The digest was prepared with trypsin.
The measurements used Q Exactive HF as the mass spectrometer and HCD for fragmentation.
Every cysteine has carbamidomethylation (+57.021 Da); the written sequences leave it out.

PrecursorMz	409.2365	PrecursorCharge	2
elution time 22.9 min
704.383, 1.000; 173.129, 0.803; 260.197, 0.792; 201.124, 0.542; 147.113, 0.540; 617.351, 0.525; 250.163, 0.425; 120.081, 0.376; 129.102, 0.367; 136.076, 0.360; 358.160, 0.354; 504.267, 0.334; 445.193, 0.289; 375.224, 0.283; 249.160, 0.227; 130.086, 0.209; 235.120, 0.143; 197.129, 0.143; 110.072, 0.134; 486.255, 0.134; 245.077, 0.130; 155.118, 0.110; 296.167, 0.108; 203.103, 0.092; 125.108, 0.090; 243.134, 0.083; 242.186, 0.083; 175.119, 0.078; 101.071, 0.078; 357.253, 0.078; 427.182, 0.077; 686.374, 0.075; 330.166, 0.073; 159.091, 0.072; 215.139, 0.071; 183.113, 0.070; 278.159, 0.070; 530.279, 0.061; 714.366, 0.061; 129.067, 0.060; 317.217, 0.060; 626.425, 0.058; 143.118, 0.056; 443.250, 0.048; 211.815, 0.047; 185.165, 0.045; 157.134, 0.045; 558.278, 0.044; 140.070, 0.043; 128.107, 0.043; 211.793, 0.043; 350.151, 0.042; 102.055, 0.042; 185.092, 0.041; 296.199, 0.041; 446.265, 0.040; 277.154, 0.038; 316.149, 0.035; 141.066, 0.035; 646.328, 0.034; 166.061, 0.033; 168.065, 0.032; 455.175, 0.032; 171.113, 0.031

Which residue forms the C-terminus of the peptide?
K (lysine).

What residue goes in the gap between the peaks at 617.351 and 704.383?
With a residue mass of 87.032, serine (S) matches the gap of 87.032.

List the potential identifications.
#1 ISEDLIK: 0.95

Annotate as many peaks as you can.
ion	m/z
imm. E	102.055
y1-H2O	129.102
y1-NH3	130.086
y1	147.113
a2	173.129
b2-H2O	183.113
b2	201.124
y2-H2O	242.186
ED internal	245.077
y2	260.197
b3	330.166
EDL internal	358.160
b4-H2O	427.182
b4	445.193
a5	530.279
b5	558.278
y5	617.351
y6-H2O	686.374
y6	704.383

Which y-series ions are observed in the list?
y1, y2, y5 and y6.